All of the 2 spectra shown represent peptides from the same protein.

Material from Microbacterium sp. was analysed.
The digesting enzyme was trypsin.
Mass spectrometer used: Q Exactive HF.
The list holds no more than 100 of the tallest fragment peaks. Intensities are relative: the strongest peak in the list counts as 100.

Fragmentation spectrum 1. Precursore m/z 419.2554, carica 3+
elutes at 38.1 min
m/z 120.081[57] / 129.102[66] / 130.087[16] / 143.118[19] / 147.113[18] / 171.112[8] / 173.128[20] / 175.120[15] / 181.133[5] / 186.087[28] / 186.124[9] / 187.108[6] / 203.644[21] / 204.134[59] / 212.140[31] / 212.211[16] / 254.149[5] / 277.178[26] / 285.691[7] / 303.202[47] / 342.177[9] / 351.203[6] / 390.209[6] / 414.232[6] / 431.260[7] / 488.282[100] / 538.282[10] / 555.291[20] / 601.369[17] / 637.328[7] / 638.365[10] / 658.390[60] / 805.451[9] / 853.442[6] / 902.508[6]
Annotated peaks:
ion	m/z
y(1) +K	147.11
y(2) +G	204.13
y(3) +V	303.20
y(4) +Q	431.26
y(5) +G	488.28
y(6) +I	601.37
y(7) +G	658.39
y(8) +F	805.45
y(9) +P	902.51
b(2)^2 +KK	129.10
y(1)-17	130.09
y(2)-18	186.12
y(2)-17	187.11
y(4)-17	414.23
b(6)-17	638.37
internal-GI-28	143.12
internal-GI	171.11
internal-GQ	186.09
internal-GQVG	342.18
imm F	120.08
Ranking:
1) KKPPFGIGQVGK, 99%

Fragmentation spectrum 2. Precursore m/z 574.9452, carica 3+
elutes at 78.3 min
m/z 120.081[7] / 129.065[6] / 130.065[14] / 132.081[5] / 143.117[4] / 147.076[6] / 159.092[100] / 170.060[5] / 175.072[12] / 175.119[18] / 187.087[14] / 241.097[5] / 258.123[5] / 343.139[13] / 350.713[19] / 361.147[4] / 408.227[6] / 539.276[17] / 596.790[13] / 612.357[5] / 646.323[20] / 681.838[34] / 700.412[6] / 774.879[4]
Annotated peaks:
ion	m/z
y(1) +R	175.12
y(7)	700.41
y(7)^2	350.71
y(8)^2 +D	408.23
y(10)^2 +FD	539.28
y(11)^2 +D	596.79
y(12)^2 +V	646.32
y(13)^2 +A	681.84
y(14)^2 +W	774.88
b(2) +SS	175.07
b(3) +W	361.15
y(6)-17	612.36
b(3)-18	343.14
a(2)	147.08
internal-AG	129.07
internal-WA	258.12
imm F	120.08
imm W	159.09
Ranking:
1) SSWAVDFDDAGAIGRR, 99%

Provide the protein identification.
Glycine--tRNA ligase (NMQ05_16380, A0ACD4B4R8, Microbacterium maritypicum).

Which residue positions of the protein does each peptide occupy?
KKPPFGIGQVGK (181-192), SSWAVDFDDAGAIGRR (392-407).

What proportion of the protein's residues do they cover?
28 of 461 residues covered (6%).